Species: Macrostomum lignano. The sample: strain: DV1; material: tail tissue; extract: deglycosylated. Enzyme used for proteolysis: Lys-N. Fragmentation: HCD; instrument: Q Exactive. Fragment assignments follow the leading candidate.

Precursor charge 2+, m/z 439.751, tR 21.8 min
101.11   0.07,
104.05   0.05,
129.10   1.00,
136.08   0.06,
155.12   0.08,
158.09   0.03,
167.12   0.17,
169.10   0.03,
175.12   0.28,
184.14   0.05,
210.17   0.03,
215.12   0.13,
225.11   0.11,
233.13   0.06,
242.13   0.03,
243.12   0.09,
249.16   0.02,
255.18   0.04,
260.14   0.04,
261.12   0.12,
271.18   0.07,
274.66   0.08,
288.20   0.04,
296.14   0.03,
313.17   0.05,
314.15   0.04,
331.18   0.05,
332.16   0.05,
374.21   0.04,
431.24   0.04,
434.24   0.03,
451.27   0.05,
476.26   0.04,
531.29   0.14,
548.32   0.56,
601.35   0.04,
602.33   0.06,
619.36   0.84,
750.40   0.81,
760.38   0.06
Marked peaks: 175.12 y1+ | 288.20 y2+ | 451.27 y3+ | 548.32 y4+ | 274.66 y4++ | 619.36 y5+ | 750.40 y6+ | 260.14 b2+ | 331.18 b3+ | 158.09 y1-NH3+ | 271.18 y2-NH3+ | 434.24 y3-NH3+ | 531.29 y4-NH3+ | 602.33 y5-NH3+ | 242.13 b2-H2O+ | 243.12 b2-NH3+ | 313.17 b3-H2O+ | 314.15 b3-NH3+ | 101.11 a1+ | 431.24 p-NH3++ | 169.10 internal AP | 233.13 internal PY-CO | 261.12 internal PY | 332.16 internal APY | 374.21 internal PYI | 104.05 imm M | 136.08 imm Y
Best hit: KMAPYIR
Reliability: very strong
Close rivals: none in contention
Theoretical neutral mass: 877.4844 Da; Cleavages seen: 6 of 6; Observed mass: 877.487 Da; Residues whose order the peaks leave open: none